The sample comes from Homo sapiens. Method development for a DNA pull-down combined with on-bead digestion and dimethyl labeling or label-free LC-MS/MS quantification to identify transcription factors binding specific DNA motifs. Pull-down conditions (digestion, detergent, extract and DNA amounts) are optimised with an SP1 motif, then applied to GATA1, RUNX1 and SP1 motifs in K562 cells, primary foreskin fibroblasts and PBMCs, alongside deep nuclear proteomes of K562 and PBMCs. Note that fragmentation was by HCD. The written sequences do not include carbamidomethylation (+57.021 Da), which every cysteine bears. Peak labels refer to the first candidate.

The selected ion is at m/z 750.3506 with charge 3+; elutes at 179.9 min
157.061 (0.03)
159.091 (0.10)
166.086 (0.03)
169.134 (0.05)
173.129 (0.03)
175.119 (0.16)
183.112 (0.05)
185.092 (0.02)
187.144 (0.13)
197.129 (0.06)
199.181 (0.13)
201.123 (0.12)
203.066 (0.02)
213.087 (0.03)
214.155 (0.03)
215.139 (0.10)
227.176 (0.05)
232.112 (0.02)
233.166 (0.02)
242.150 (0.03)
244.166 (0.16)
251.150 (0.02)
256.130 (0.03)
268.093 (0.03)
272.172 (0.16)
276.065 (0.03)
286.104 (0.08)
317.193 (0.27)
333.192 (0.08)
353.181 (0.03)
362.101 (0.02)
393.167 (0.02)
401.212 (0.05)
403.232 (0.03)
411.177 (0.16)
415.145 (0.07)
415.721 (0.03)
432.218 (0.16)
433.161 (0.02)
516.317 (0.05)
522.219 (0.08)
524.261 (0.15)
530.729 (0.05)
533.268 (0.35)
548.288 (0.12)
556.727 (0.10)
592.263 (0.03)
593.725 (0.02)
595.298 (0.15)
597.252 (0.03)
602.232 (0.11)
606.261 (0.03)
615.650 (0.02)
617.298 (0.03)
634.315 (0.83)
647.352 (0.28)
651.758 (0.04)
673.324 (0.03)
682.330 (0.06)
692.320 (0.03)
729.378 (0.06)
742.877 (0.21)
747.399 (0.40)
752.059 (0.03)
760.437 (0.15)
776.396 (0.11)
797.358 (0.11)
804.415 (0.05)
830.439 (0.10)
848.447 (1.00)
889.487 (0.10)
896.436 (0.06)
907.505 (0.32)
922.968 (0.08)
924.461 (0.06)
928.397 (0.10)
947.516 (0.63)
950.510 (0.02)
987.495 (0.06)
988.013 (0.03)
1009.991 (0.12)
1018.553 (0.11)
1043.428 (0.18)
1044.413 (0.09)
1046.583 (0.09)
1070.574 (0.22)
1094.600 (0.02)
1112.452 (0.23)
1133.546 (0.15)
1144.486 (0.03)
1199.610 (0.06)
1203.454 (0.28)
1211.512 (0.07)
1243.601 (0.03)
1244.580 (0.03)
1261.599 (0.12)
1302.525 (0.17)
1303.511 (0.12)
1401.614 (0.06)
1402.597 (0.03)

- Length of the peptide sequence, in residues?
  Peptide length = 20 residues.

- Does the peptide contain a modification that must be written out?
  No, nothing to report.

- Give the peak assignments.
  immonium W 159.091; internal VT-CO 173.129; y1+ 175.119; internal VT-H2O 183.112; internal TL-CO 187.144; internal TL-H2O 197.129; internal VT 201.123; internal SD 203.066; internal TL 215.139; internal HL 251.150; internal DC 276.065; y3+ 317.193; internal DMD 362.101; b3-H2O+ 393.167; b3+ 411.177; y8-H2O++ 415.721; y4+ 432.218; b9++ 522.219; b4+ 524.261; y5+ 533.268; b5+ 595.298; b10++ 602.232; y6+ 634.315; b6+ 682.330; y7+ 747.399; b7+ 797.358; y8-H2O+ 830.439; y8+ 848.447; b8+ 928.397; y9+ 947.516; b9+ 1043.428; y10+ 1046.583; b10+ 1203.454; b11+ 1302.525

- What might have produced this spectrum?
  SWHLASDMDCVVTLTTDAAR [high]

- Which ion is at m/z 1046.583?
  The ion y10+ accounts for m/z 1046.583: the last 10 residues (VVTLTTDAAR), charge 1+.

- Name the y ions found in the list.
  y1, y3, y4, y5, y6, y7, y8, y9 and y10.

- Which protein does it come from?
  Structural maintenance of chromosomes flexible hinge domain-containing protein 1 (SMCHD1, A6NHR9), residues 1742 to 1761.

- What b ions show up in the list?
  b3, b4, b5, b6, b7, b8, b9, b10 and b11.